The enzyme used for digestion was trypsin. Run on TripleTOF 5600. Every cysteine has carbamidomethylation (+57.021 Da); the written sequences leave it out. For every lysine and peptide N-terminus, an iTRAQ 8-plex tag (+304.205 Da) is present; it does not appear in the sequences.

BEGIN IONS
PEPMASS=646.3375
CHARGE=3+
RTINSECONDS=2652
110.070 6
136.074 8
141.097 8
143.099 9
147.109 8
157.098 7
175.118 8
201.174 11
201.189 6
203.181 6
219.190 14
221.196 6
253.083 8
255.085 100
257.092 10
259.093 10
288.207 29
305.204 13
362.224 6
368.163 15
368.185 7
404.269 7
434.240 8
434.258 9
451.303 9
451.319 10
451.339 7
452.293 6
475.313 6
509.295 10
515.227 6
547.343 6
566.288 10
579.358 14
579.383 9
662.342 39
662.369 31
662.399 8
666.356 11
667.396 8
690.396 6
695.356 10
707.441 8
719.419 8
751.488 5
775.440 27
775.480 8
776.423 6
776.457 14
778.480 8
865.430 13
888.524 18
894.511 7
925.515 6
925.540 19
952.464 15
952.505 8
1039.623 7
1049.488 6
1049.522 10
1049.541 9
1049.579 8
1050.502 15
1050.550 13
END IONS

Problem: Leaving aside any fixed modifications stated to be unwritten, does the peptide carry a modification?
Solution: No modification to report.

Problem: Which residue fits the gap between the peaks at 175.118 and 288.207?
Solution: Measured gap 113.089 versus residue mass 113.084: a match to leucine or isoleucine (L/I).

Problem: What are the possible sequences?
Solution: EIDLIPSEAVYDLR
Posterior probability: 0.99
Competing matches: none

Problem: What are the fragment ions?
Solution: imm Y (136.074), y1 (175.118), y2 (288.207), b1 (434.258), b2 (547.343), y4 (566.288), b3 (662.369), b4 (775.440), y7 (865.430), b5 (888.524), y8 (952.464), y9 (1049.522)

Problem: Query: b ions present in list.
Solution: b1, b2, b3, b4 and b5.